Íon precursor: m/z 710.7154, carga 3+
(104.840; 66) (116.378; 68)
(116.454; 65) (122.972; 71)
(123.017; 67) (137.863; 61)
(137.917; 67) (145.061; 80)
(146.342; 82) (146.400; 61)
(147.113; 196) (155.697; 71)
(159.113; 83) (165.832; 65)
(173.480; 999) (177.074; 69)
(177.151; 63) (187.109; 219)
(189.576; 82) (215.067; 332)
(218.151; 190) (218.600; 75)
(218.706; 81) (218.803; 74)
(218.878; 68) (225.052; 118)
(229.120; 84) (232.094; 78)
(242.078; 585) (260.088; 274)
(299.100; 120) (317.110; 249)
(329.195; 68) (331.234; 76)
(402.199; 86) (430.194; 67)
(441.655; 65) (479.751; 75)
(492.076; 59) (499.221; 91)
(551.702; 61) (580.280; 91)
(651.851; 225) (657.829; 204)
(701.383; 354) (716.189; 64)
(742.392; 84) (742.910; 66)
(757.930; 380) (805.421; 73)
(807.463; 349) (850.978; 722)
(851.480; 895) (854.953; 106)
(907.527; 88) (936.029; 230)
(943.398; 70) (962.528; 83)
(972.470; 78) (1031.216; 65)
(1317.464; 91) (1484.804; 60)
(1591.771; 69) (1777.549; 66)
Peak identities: {"a1": 145.061, "y1": 147.113, "internal SV-CO": 159.113, "internal SV": 187.109, "y2": 218.151, "a2": 232.094, "b2-H2O": 242.078, "b2": 260.088, "b3-H2O": 299.100, "b3": 317.110, "y3": 331.234, "a4": 402.199, "b4": 430.194, "b5-H2O": 499.221, "y13(2+)": 651.851, "y14(2+)": 701.383, "y15(2+)": 757.930, "y16(2+)": 807.463, "y17(2+)": 850.978, "y17(2+) M+1": 851.480, "y18(2+)": 907.527, "y19(2+)": 936.029}
First choice: [Carbamidomethyl]-DSGISVIVGQRPGGANYALAK
Conf.: 55%
Alternative assignments: D[Carbamidomethyl]SGISVIVGQRPGGANYALAK [10%]
Precursor neutral mass: 2129.124 Da

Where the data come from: In terms of species, the sample is from Nitratidesulfovibrio vulgaris str. Hildenborough. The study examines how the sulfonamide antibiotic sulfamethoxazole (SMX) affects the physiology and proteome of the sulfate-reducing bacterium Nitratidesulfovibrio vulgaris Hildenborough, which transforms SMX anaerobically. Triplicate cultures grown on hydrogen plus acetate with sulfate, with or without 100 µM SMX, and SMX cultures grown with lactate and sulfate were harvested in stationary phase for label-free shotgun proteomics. Sample details: strain: Hildenborough DSM 644; material: whole cell pellet; treatment: no sulfamethoxazole; dose: 0 µM; medium: hydrogen, acetate, sulfate; time: day 31, late stationary phase; extract: tryptic digest of crude extract. The enzyme used for digestion was trypsin. Note that the data were acquired on Orbitrap Fusion with HCD fragmentation.